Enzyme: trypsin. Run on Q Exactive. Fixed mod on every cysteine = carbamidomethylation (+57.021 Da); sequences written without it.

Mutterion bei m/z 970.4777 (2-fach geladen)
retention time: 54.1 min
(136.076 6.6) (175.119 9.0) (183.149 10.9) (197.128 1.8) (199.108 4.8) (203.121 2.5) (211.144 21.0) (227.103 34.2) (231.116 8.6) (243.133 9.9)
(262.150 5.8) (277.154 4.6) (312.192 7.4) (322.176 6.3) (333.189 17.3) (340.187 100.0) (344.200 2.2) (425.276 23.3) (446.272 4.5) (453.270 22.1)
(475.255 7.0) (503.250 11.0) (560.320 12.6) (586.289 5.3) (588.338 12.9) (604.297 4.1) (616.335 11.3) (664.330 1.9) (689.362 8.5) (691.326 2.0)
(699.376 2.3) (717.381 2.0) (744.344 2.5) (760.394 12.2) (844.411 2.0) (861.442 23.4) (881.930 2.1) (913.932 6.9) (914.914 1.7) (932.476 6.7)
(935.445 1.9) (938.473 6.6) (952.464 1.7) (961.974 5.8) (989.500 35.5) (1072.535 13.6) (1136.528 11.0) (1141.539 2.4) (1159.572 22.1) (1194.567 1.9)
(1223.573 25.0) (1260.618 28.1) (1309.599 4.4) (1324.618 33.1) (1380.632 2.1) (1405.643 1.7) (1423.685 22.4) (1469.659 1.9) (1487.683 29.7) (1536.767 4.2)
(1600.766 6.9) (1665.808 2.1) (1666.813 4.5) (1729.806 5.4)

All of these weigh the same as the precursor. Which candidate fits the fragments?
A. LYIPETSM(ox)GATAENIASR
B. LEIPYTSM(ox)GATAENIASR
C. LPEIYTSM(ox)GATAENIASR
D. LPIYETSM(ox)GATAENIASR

The answer is C.

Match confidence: 99%
Marked peaks: {"y1": 175.119, "y2": 262.150, "y3": 333.189, "y4": 446.272, "y5": 560.320, "y6": 689.362, "y7": 760.394, "y8": 861.442, "y9": 932.476, "y10": 989.500, "y11": 1136.528, "y12": 1223.573, "y13": 1324.618, "y14": 1487.683, "y14^2+": 744.344, "y15": 1600.766, "y16": 1729.806, "y17^2+": 913.932, "b2": 211.144, "b3": 340.187, "b4": 453.270, "b5": 616.335, "b6": 717.381, "b13": 1380.632, "y8-17": 844.411, "y11-64": 1072.535, "y12-64": 1159.572, "y13-64": 1260.618, "y14-64": 1423.685, "y14-18": 1469.659, "y15-64": 1536.767, "y16-64": 1665.808, "y17-64^2+": 881.930, "b3-18": 322.176, "b6-18": 699.376, "a2": 183.149, "a3": 312.192, "a4": 425.276, "a5": 588.338, "parent-64^2+": 938.473, "int PE-28": 199.108, "int PE": 227.103, "int EI": 243.133, "int IY": 277.154, "int PEIY": 503.250, "int PEIYT": 604.297, "int PEIYTS": 691.326, "imm(Y)": 136.076}